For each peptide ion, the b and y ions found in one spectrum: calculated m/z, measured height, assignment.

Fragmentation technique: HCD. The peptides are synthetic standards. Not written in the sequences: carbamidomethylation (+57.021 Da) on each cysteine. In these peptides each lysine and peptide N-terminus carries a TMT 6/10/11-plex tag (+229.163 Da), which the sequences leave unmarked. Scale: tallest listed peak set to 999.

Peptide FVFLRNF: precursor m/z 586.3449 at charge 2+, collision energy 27
446.784 -> 999 "b5++"
503.805 -> 659 "b6++"
623.375 -> 500 "b3"
377.239 -> 400 "b1"
476.307 -> 390 "b2"
795.451 -> 370 "y6"
736.460 -> 290 "b4"
696.383 -> 220 "y5"
280.129 -> 210 "y2"
166.086 -> 110 "y1"
549.314 -> 110 "y4"
436.230 -> 60 "y3"

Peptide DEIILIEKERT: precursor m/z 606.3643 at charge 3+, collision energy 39
587.324 -> 999 "b3"
474.240 -> 789 "b2"
700.408 -> 779 "b4"
345.197 -> 430 "b1"
813.492 -> 430 "b5"
381.737 -> 260 "y4++"
559.343 -> 260 "y7++"
276.167 -> 250 "y2"
771.463 -> 210 "b9++"
672.427 -> 180 "y9++"
736.948 -> 160 "y10++"
706.942 -> 130 "b8++"
1004.594 -> 130 "y6"
891.510 -> 120 "y5"
1117.678 -> 120 "y7"
615.885 -> 110 "y8++"
762.467 -> 80 "y4"
926.576 -> 80 "b6"
1055.619 -> 60 "b7"
1230.762 -> 60 "y8"
502.801 -> 50 "y6++"
405.209 -> 40 "y3"
120.066 -> 20 "y1"

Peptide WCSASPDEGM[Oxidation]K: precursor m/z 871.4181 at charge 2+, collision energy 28
821.381 -> 999 "b5"
416.250 -> 809 "b1"
1033.461 -> 759 "b7"
709.375 -> 719 "y4"
921.455 -> 490 "y6"
734.349 -> 480 "b4"
376.276 -> 410 "y1"
576.280 -> 370 "b2"
580.333 -> 360 "y3"
663.312 -> 290 "b3"
1162.504 -> 220 "b8"
1008.487 -> 200 "y7"
1326.587 -> 160 "y10"
824.402 -> 120 "y5"
1166.556 -> 120 "y9"
1079.524 -> 90 "y8"
523.311 -> 50 "y2"
1366.561 -> 50 "b10"
1219.525 -> 40 "b9"
663.797 -> 30 "y10++"

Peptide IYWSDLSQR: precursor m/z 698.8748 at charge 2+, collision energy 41
503.294 -> 999 "y4"
894.456 -> 889 "b5"
175.119 -> 769 "y1"
343.254 -> 719 "b1"
506.318 -> 539 "b2"
1054.495 -> 230 "y8"
390.210 -> 140 "y3"
891.432 -> 140 "y7"
303.178 -> 130 "y2"
692.397 -> 130 "b3"
705.353 -> 110 "y6"
779.429 -> 90 "b4"
1222.631 -> 70 "b8"

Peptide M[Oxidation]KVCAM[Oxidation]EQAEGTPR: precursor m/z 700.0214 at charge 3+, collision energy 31
430.241 -> 999 "y4"
834.912 -> 517 "b10++"
670.842 -> 447 "b7++"
758.379 -> 435 "y7"
887.422 -> 411 "y8"
861.429 -> 400 "y13++"
417.270 -> 388 "b3++"
913.946 -> 364 "b12++"
630.321 -> 353 "y6"
734.872 -> 329 "b8++"
272.172 -> 317 "y2"
497.285 -> 282 "b4++"
532.803 -> 282 "b5++"
770.390 -> 270 "b9++"
559.283 -> 247 "y5"
606.321 -> 212 "b6++"
1105.494 -> 188 "y10"
377.206 -> 153 "b1"
1265.525 -> 153 "y11"
367.735 -> 129 "b2++"
863.422 -> 129 "b11++"
1034.457 -> 118 "y9"
962.473 -> 106 "b13++"
373.219 -> 71 "y3"
833.532 -> 59 "b3"

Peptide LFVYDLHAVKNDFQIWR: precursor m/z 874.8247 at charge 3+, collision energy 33
867.481 -> 999 "b5"
749.409 -> 689 "y5"
343.254 -> 669 "b1"
878.496 -> 460 "y12++"
490.323 -> 440 "b2"
980.565 -> 420 "b6"
175.119 -> 400 "y1"
589.391 -> 310 "b3"
937.532 -> 280 "b12++"
753.425 -> 250 "y10++"
1335.737 -> 170 "y8"
821.954 -> 160 "y11++"
978.479 -> 140 "y7"
1434.806 -> 140 "y9"
1505.843 -> 140 "y10"
361.198 -> 130 "y2"
559.316 -> 130 "b7++"
1117.624 -> 130 "b7"
1140.610 -> 130 "y16++"
752.454 -> 120 "b4"
1017.542 -> 120 "y14++"
1075.096 -> 100 "b14++"
594.834 -> 90 "b8++"
1188.661 -> 90 "b8"
1224.678 -> 90 "b16++"
936.010 -> 80 "y13++"
602.341 -> 70 "y4"
668.372 -> 70 "y8++"
717.906 -> 70 "y9++"
864.436 -> 70 "y6"
1067.076 -> 70 "y15++"
1642.901 -> 60 "y11"
880.019 -> 50 "b11++"
1131.638 -> 50 "b15++"
474.282 -> 40 "y3"
1011.067 -> 40 "b13++"

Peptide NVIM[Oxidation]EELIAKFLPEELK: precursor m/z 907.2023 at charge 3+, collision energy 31
844.498 -> 999 "y5"
938.555 -> 856 "b12++"
808.478 -> 285 "b10++"
882.013 -> 285 "b11++"
443.282 -> 143 "b2"
766.976 -> 143 "y9++"
957.582 -> 143 "y6"
1104.650 -> 143 "y7"

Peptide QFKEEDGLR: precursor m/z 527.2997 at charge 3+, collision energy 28
618.337 -> 999 "b6++"
345.224 -> 979 "y3"
646.848 -> 609 "b7++"
175.119 -> 490 "y1"
703.390 -> 260 "b8++"
611.835 -> 170 "y8++"
496.302 -> 150 "b4++"
358.229 -> 130 "b1"
431.781 -> 130 "b3++"
560.824 -> 130 "b5++"
460.251 -> 90 "y4"
505.297 -> 90 "b2"
589.294 -> 60 "y5"
538.301 -> 40 "y7++"
718.337 -> 40 "y6"
120.081 -> 30 "imm F"
1222.663 -> 30 "y8"